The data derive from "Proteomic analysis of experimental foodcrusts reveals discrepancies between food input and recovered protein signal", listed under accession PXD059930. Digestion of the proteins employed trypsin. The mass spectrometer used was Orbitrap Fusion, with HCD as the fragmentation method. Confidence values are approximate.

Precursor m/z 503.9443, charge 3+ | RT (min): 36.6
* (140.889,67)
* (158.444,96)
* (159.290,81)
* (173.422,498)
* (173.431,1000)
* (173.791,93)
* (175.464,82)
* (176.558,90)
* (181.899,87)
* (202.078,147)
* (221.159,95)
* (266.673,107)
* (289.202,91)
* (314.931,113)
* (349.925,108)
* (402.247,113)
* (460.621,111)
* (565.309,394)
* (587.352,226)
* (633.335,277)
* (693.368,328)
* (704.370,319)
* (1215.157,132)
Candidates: {"RESIFAIQYNIR": "85%"}
Precursor mass error: +0.7 ppm
Share of listed intensity explained: 31%
Cleavages seen: 5 of 11
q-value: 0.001
Precursor neutral mass: 1508.811 Da
Residues the ladder does not order: R1-F5, N10-R12
Fragment ions: 402.247 -> y3 | 565.309 -> y4 | 633.335 -> b5 | 693.368 -> y5 | 704.370 -> b6